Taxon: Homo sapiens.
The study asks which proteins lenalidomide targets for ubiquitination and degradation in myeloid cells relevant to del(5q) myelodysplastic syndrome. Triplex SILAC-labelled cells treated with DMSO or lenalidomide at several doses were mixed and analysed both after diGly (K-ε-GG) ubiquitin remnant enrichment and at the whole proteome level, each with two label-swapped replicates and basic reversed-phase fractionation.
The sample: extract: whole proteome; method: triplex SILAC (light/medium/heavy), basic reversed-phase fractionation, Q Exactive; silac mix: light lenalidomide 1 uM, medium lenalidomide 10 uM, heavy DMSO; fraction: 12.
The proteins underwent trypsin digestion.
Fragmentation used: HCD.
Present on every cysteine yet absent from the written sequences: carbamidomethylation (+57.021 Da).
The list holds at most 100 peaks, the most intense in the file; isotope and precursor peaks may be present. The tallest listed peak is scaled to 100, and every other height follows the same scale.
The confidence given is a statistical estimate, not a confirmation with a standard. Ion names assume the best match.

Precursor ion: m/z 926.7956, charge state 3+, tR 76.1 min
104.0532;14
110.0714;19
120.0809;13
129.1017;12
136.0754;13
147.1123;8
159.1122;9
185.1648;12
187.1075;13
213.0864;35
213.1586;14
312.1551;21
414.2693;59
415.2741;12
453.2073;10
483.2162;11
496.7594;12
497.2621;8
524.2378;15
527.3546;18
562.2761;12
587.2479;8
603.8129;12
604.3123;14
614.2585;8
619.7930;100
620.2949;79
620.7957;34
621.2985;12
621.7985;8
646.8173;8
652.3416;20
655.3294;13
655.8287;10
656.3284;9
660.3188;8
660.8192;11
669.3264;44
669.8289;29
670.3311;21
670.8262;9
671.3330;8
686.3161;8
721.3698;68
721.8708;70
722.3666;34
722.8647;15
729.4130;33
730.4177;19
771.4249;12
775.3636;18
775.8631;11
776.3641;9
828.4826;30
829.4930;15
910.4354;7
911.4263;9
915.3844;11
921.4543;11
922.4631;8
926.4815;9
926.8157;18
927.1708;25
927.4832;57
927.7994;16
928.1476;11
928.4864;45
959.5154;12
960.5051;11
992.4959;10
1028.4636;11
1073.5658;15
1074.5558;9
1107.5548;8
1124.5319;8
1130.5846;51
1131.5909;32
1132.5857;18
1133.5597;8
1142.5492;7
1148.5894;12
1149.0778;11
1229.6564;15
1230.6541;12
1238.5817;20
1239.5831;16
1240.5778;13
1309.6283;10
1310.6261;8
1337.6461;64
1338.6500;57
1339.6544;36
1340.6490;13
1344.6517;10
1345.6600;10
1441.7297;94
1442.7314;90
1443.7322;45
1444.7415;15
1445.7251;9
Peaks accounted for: 619.7930 = b12^2, 1441.7297 = y14, 1442.7314 = y14 13C, 620.2949 = b12^2 13C, 721.8708 = y14^2 13C, 721.3698 = y14^2, 1337.6461 = b13, 414.2693 = y4, 1338.6500 = b13 13C, 1130.5846 = y11, 1443.7322 = y14 13C2, 669.3264 = b13^2, 1339.6544 = b13 13C2, 213.0864 = internal PD, 722.3666 = y14^2 13C2, 620.7957 = b12^2 13C2, 729.4130 = y7, 1131.5909 = y11 13C, 828.4826 = y8, 669.8289 = b13^2 13C, 670.3311 = b13^2 13C2, 312.1551 = internal DVP, 652.3416 = b6, 1238.5817 = b12, 110.0714 = Imm-H, 730.4177 = y7 13C, 527.3546 = y5, 775.3636 = b15^2, 1132.5857 = y11 13C2, 1239.5831 = b12 13C, 524.2378 = b5, 722.8647 = y14^2 13C3, 1444.7415 = y14 13C3, 1073.5658 = y10, 829.4930 = y8 13C, 1229.6564 = y12, 104.0532 = Imm-M, 1340.6490 = b13 13C3, 187.1075 = b2, 1240.5778 = b12 13C2, 1230.6541 = y12 13C, 621.2985 = b12^2 13C3, 562.2761 = b11^2, 415.2741 = y4 13C, 496.7594 = b10^2, 129.1017 = y1-H2O, 959.5154 = y9, 775.8631 = b15^2 13C, 483.2162 = internal PDVGN, 660.8192 = b13-NH3^2, 453.2073 = b4, 159.1122 = y3^2, 776.3641 = b15^2 13C2, 614.2585 = internal PDVGNM, 660.3188 = b13-H2O^2, 497.2621 = b10^2 13C, 587.2479 = internal PTAAMD, 147.1123 = y1, 910.4354 = b18^2
Interpretation: SVEHAKPTAAMDVPDVGNMVSDLPGLK (near certain)
Mods: none; Calculated monoisotopic mass: 2777.3728 Da; Precursor mass error: -2.8 ppm; Matched intensity: 75%; Bond coverage: 18 of 26; From protein: Uncharacterized protein C15orf39 (C15orf39, Q6ZRI6); Measured neutral mass: 2777.365 Da